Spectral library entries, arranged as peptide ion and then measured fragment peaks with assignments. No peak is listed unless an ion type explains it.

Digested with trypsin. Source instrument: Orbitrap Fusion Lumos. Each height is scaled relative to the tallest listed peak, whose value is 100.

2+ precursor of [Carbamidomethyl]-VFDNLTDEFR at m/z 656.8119
120.080[14] immonium F, 129.102[100] a1, 175.119[12] y1,
228.134[2] int NL, 230.077[5] int DN, 245.077[2] int DE,
276.170[34] a2, 304.166[4] b2, 322.187[21] y2,
343.159[3] int DNL, 346.126[2] int TDE, 377.147[3] int FDN,
419.194[7] b3, 433.220[2] y3-H2O, 451.230[23] y3,
533.234[3] b4, 549.232[2] y4-NH3, 566.257[9] y4,
667.305[30] y5, 780.389[18] y6, 877.407[10] y7-NH3,
894.430[53] y7, 991.446[2] b8, 992.435[16] y8-NH3,
1009.456[95] y8, 1139.504[6] y9-NH3, 1156.528[73] y9
Confidence: 90%

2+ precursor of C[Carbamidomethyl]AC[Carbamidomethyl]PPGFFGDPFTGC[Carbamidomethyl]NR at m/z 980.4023
175.119[4] y1, 204.080[5] a2, 232.075[6] b2,
252.134[2] int PPG, 272.137[1] y2-NH3, 289.161[1] y2,
302.150[3] int PGF, 346.176[1] int PFT, 392.106[11] b3,
399.204[3] int PPGF, 489.182[1] y4-NH3, 506.218[3] y4,
546.276[1] int PPGFF, 607.261[3] y5, 621.270[6] int PGFFGD,
833.372[2] y7-H2O, 834.361[8] y7-NH3, 851.386[100] y7,
949.391[1] y8-NH3, 966.411[4] y8, 1023.433[10] y9,
1170.502[10] y10, 1317.565[2] y11, 1374.591[10] y12,
1471.647[31] y13, 1551.688[3] y14-NH3, 1568.699[41] y14
Confidence: 99%

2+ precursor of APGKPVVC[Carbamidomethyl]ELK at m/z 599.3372
129.102[23] y1-H2O, 130.086[2] y1-NH3, 141.103[11] a2,
147.113[5] y1, 155.082[2] int PG, 169.097[9] b2,
169.134[3] int PV-CO, 186.124[14] int GK, 197.129[5] int PV,
226.119[3] b3, 260.106[2] int VC[Carbamidomethyl], 260.197[7] y2,
283.177[27] int PGK, 290.081[4] int C[Carbamidomethyl]E, 296.198[5] int PVV,
354.214[6] b4, 371.230[2] y3-H2O, 389.150[4] int VC[Carbamidomethyl]E,
389.241[2] y3, 403.166[4] int C[Carbamidomethyl]EL, 456.229[4] int PVVC[Carbamidomethyl],
486.783[2] y8++, 549.272[17] y4, 585.272[12] int PVVC[Carbamidomethyl]E,
648.340[13] y5, 698.354[8] int PVVC[Carbamidomethyl]EL, 747.411[5] y6,
826.452[3] y7-H2O, 844.461[100] y7, 938.479[4] b9,
972.554[4] y8, 1029.577[19] y9, 1126.629[19] y10,
1197.666[16] prec
Confidence: 99%